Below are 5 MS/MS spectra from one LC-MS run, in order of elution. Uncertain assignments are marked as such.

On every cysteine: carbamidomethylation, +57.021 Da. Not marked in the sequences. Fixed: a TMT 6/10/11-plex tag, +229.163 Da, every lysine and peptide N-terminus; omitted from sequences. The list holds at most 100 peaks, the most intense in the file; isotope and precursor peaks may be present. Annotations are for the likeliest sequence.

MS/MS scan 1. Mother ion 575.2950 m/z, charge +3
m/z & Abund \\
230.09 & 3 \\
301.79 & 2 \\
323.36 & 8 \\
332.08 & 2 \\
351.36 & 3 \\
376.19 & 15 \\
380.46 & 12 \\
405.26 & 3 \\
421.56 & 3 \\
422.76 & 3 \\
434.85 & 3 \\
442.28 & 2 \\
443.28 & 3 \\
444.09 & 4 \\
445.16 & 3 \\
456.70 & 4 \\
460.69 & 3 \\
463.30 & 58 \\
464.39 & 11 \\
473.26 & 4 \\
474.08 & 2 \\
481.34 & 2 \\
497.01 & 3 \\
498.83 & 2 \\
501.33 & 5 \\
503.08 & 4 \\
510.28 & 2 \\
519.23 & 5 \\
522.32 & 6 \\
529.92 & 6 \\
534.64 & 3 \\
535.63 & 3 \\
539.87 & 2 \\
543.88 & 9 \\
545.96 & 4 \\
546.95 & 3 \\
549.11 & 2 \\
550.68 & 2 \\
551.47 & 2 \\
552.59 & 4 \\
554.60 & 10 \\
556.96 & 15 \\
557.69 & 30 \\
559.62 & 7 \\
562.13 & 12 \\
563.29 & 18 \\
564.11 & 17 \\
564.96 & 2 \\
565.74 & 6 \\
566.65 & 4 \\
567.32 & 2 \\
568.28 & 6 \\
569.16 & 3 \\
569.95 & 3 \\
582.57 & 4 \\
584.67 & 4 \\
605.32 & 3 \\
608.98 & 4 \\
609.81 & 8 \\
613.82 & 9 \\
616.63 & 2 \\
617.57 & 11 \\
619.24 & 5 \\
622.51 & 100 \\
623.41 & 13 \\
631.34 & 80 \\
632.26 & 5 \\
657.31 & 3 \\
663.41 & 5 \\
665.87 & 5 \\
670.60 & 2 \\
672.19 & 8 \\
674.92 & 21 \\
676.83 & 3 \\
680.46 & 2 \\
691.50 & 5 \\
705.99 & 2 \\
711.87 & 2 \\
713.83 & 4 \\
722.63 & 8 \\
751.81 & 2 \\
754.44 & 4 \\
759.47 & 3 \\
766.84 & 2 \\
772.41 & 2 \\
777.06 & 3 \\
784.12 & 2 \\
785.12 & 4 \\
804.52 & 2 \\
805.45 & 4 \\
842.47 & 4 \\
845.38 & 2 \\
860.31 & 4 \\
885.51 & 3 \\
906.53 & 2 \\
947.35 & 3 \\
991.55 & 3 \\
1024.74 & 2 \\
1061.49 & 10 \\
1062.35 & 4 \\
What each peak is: 376.19: y1, 463.30: y2, 663.41: y4, 473.26: b1, 672.19: b3, 860.31: b5, 947.35: b6, 1061.49: b7, 631.34: b9(2+), 674.92: b10(2+), 622.51: b9-H2O(2+), 562.13: y3 or y9(2+), 464.39: y2 M+1, 1062.35: b7 M+1
First choice: Y(+79.97)QASTSNTVSK (confident)

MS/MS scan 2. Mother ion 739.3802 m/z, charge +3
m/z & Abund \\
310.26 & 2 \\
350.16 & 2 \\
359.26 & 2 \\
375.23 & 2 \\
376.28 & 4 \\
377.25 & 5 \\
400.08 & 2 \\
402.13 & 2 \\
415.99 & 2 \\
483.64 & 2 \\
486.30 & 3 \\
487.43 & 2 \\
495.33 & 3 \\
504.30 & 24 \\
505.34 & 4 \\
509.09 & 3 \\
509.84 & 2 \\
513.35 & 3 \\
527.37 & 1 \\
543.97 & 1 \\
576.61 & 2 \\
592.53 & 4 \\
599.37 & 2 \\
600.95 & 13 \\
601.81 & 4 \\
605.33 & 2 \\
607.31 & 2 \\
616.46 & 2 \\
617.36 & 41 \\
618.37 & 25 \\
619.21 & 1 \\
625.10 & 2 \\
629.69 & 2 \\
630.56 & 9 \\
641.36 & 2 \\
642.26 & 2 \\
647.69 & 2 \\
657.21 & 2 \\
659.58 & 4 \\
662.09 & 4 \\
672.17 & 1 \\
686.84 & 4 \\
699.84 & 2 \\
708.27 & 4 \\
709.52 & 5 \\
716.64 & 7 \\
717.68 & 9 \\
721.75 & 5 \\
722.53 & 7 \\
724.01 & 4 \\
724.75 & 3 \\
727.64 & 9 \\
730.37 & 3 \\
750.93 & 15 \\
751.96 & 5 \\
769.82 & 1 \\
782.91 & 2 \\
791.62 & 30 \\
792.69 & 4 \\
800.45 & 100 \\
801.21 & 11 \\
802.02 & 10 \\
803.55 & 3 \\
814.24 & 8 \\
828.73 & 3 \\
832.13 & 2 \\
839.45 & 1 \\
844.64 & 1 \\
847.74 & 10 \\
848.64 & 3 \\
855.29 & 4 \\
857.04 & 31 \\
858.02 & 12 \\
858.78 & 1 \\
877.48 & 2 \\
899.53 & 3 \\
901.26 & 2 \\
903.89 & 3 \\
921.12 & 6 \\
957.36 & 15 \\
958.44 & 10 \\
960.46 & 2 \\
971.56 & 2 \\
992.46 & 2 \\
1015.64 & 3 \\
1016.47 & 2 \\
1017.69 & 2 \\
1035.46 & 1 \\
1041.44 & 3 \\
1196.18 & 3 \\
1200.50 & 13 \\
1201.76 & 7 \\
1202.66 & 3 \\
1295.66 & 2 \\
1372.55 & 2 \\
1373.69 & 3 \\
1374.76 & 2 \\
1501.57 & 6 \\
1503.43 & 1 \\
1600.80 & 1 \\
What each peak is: 376.28: y1, 504.30: y2, 617.36: y3, 630.56: y8(2+), 957.36: b6, 1200.50: b7, 600.95: b7(2+), 1372.55: b9, 750.93: b10(2+), 800.45: b11(2+), 857.04: b12(2+), 486.30: y2-H2O, 791.62: b11-H2O(2+), 847.74: b12-H2O(2+), 505.34: y2 M+1, 958.44: b6 M+1
First choice: QLEEDLY(+79.97)DGQVLQK (confident)

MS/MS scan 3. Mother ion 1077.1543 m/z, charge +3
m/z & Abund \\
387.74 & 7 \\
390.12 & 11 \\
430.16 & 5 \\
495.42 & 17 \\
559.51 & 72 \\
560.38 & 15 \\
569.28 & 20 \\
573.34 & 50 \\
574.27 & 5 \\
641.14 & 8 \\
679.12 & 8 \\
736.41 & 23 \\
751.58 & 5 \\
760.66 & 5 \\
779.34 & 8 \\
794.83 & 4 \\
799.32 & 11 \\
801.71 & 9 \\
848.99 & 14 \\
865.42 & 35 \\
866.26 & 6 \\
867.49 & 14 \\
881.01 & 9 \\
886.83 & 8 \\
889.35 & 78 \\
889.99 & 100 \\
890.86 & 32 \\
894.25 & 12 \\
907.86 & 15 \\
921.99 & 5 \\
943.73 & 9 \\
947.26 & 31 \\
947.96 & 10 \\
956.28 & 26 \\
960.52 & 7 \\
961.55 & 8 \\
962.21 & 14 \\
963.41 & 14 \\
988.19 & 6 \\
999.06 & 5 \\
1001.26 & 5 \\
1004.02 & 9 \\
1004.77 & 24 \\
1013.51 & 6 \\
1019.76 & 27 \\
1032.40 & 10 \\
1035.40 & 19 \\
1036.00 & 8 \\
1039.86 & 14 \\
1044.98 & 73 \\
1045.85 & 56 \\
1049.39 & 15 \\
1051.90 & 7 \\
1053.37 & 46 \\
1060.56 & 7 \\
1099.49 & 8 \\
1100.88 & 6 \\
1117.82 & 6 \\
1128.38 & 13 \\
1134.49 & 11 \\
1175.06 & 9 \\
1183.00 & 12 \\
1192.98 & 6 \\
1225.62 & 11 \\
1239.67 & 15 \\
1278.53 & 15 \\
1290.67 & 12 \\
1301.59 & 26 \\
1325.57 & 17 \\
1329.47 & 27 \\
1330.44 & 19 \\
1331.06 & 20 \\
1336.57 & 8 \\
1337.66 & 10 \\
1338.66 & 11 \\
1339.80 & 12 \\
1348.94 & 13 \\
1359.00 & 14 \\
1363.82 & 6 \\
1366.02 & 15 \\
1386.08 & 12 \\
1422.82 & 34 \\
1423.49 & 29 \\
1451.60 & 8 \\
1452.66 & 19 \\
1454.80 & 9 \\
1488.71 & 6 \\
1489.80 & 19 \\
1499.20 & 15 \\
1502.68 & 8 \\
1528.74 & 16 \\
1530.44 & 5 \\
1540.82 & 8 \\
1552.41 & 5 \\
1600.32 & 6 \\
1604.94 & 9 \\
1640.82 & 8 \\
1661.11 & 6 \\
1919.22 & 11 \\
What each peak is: 1117.82: y7, 559.51: y7(2+), 889.35: y13(2+), 947.26: y14(2+), 1004.77: y15(2+), 1053.37: y16(2+), 1134.49: y17(2+), 1183.00: y18(2+), 1329.47: y20(2+), 1451.60: y22(2+), 573.34: b3, 736.41: b4, 865.42: b5, 1337.66: b9, 1452.66: b10, 1640.82: b12, 1366.02: b19(2+), 574.27: b3 M+1, 866.26: b5 M+1
First choice: VEDYEPYPDDGMGY(+79.97)GDYPKLPDR (fairly confident)

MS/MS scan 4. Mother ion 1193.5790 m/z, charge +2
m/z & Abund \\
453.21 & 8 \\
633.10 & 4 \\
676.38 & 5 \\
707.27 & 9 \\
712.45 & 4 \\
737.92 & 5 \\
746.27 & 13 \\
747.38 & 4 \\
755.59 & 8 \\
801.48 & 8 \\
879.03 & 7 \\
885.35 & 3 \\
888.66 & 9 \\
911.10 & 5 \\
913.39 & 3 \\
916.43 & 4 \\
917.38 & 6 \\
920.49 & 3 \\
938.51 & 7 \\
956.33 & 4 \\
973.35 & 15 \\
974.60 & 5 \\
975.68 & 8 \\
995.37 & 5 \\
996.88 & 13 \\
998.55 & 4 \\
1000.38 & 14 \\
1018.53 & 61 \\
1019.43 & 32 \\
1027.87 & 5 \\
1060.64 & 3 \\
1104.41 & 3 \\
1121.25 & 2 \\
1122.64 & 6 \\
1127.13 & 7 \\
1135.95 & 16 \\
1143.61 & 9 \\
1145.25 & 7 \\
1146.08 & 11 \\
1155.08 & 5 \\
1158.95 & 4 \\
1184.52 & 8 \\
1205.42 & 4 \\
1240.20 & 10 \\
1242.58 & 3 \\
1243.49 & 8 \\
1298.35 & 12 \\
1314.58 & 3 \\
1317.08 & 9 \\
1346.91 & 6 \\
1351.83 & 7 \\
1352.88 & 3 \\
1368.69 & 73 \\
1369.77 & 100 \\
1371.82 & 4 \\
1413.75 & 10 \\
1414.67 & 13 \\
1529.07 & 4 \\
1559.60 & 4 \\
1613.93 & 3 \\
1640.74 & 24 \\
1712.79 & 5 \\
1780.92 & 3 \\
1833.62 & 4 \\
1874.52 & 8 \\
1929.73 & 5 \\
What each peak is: 746.27: y7, 916.43: y9, 973.35: y10, 1143.61: y12, 1368.69: y14, 888.66: y17(2+), 1018.53: b6, 1243.49: b8, 1314.58: b9, 1413.75: b10, 1640.74: b13, 956.33: y10-NH3, 676.38: b4-H3PO4, 885.35: b5-H2O, 920.49: b6-H3PO4, 1000.38: b6-H2O, 1613.93: b14-H3PO4, 1780.92: b15-H2O, 1184.52: p-H2O(2+), 747.38: y7 M+1, 1019.43: b6 M+1
First choice: TVT(+79.97)YEDPQAVGGLASALDNR (tentative) / T(+79.97)VTYEDPQAVGGLASALDNR (doubtful) / TVTY(+79.97)EDPQAVGGLASALDNR (doubtful)
The site of the modification is ambiguous.

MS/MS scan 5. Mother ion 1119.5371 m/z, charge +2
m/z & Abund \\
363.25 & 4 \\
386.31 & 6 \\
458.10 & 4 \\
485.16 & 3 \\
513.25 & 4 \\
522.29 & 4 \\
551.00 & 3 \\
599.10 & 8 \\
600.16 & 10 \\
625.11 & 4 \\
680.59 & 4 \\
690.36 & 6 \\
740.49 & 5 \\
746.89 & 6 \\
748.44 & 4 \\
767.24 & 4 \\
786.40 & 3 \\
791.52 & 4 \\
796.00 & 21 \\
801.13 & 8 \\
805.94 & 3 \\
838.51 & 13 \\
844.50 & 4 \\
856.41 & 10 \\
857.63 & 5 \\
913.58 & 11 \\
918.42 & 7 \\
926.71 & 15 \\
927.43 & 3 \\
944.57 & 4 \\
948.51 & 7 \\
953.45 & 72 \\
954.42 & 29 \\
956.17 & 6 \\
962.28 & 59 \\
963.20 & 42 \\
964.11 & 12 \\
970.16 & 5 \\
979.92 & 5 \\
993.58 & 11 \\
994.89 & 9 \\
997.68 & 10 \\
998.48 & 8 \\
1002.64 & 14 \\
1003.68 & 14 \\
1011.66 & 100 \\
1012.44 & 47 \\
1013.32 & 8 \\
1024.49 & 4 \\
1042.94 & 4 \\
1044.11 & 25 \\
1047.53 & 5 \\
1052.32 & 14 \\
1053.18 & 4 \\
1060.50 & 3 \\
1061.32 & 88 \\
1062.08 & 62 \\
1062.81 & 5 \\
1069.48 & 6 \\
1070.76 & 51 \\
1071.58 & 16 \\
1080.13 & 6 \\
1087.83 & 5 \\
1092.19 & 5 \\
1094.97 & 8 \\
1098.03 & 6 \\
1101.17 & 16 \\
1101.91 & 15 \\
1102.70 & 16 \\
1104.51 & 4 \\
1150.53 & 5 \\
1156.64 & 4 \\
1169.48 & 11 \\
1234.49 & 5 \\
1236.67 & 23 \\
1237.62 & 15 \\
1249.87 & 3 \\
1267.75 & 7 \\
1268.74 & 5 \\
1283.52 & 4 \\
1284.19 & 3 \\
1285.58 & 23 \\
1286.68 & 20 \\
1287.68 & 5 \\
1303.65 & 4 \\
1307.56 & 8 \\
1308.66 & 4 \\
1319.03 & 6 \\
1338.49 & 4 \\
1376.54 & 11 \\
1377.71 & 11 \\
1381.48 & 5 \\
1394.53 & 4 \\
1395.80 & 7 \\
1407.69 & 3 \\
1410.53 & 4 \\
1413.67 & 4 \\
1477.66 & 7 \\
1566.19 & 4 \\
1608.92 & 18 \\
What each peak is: 844.50: y7, 1002.64: y9, 1285.58: y12, 386.31: b1, 838.51: b5, 953.45: b6, 1236.67: b9, 1307.56: b10, 1608.92: b13, 926.71: b14(2+), 1011.66: b16(2+), 1061.32: b17(2+), 1267.75: y12-H2O, 740.49: b5-H3PO4, 1104.51: b8-NH3, 1377.71: b11-NH3, 1477.66: b12-H2O, 962.28: b15(2+) or b16-H3PO4(2+), 1070.76: p-H3PO4(2+), 954.42: b6 M+1, 1237.62: b9 M+1, 1268.74: y12-H2O M+1, 1286.68: y12 M+1, 1308.66: b10 M+1
First choice: RLS(+79.97)TADPADASTIY(+79.97)AVVV (tentative) / RLST(+79.97)ADPADASTIY(+79.97)AVVV (doubtful) / RLS(+79.97)TADPADAST(+79.97)IYAVVV (doubtful) / RLST(+79.97)ADPADAST(+79.97)IYAVVV (doubtful)
The site of the modification is ambiguous.

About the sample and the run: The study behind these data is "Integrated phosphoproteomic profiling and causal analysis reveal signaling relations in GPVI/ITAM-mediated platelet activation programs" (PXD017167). The sample material stems from Homo sapiens. Sample details: material: washed platelets; clinical group: healthy; extract: phosphotyrosine immunoaffinity enriched peptides. The protease here was trypsin. Mass spectrometer Orbitrap Fusion ETD, fragmentation CID. MS2 resolution: low (0.5 m/z tolerance).